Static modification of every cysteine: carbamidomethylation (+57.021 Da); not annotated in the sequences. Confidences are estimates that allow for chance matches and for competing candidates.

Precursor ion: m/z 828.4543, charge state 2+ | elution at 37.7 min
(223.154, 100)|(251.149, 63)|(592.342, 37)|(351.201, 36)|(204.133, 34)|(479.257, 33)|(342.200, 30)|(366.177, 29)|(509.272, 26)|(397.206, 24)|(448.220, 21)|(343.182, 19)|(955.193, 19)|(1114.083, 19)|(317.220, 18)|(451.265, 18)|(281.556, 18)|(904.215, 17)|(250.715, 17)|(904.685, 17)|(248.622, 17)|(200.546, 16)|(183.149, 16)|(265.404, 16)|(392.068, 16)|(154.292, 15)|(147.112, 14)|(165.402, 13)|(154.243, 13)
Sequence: HIDILINSAGIASFGK (prob. 99%)
Modifications: none
Monoisotopic mass: 1654.9043 Da
Explained intensity: 57%
Bonds covered: 8 of 15
Protein: Short-chain dehydrogenase/reductase SDR (Fjoh_5037, A5F9T3)
Location: 83-98
Species: Flavobacterium johnsoniae
Neutral mass: 1654.894 Da
Order not shown by the fragments: H1-I2, I6-I11, A12-S13
Peak assignments: y1 147.11, y2 204.13, a2 223.15, b2 251.15, internal IDI 342.20, y3 351.20, b3 366.18, a4 451.27, b4 479.26, y5 509.27, b5 592.34

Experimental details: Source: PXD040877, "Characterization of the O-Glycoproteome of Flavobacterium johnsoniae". The biological source of the sample is Flavobacterium johnsoniae UW101. The sample: strain: UW101; material: soluble fraction; extract: SDS-PAGE gel bands, trypsin digest. Cleaved with trypsin. MS used: Orbitrap Fusion Lumos.